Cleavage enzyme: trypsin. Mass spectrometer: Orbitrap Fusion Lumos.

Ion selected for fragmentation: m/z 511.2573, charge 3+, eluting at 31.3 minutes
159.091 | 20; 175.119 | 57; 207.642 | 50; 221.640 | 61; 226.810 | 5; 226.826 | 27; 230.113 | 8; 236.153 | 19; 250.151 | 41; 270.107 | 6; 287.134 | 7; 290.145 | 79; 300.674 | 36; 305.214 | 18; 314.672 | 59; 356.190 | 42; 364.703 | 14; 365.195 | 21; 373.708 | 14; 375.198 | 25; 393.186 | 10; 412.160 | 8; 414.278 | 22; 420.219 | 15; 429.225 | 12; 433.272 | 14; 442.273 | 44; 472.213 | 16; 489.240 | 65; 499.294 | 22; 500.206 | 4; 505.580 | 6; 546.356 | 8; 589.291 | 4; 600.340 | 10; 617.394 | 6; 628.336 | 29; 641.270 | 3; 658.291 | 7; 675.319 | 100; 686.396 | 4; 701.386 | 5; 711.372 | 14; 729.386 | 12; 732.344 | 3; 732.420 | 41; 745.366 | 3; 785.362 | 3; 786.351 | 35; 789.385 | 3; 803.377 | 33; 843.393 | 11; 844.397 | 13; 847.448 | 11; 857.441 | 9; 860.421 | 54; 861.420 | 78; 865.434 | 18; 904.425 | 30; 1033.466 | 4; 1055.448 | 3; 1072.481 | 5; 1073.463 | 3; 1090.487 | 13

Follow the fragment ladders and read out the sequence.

Charge 3+ and m/z 511.2573 put the neutral mass of the precursor at 1530.750 Da.

y ions in order from the C-terminus, measured from water plus a proton (19.018):
y1 175.119: +156.101 = R
y3 375.198: +200.079 = a gap, perhaps A + E
y4 489.240: +114.042 = N
y5 675.319: +186.079 = W
y6 803.377: +128.058 = Q
y7 904.425: +101.048 = T
y8 1033.466: +129.041 = E
y9 1090.487: +57.021 = G
Gap between the last y ion and the whole peptide (MH+): 441.27 = H with the terminal +304.21

b-ion series, N-terminus onward, starting at 1.007 (a proton):
b1 442.273: +441.266 = H with the terminal +304.21
b2 499.294: +57.021 = G
b3 628.336: +129.042 = E
b4 729.386: +101.050 = T
b5 857.441: +128.055 = Q

What the steps support is [TMTpro]-HGETQWN(200.079 Da)R; they leave the rest open.

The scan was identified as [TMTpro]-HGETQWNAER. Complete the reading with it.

AE weighs 200.080, for the gap of 200.079.
Total: 1530.750 Da calculated, 1530.750 Da from the precursor.

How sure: 0.99
What each peak is:
immonium W 159.091
y(1) 175.119
b(1)²⁺ 221.640
internal TQ 230.113
b(2)²⁺ 250.151
y(2)-NH3 287.134
tag ion 305.214
b(3)²⁺ 314.672
b(4)-H2O²⁺ 356.190
b(4)²⁺ 365.195
y(3) 375.198
y(6)-H2O²⁺ 393.186
a(1) 414.278
b(5)-H2O²⁺ 420.219
b(5)²⁺ 429.225
b(1) 442.273
y(4)-NH3 472.213
y(4) 489.240
b(2) 499.294
p-NH3³⁺ 505.580
a(3) 600.340
b(3) 628.336
y(5)-NH3 658.291
y(5) 675.319
a(4) 701.386
b(4)-H2O 711.372
b(4) 729.386
y(6)-H2O 785.362
y(6)-NH3 786.351
y(6) 803.377
b(5) 857.441
y(7) 904.425
y(8) 1033.466
y(9)-H2O 1072.481
y(9)-NH3 1073.463
y(9) 1090.487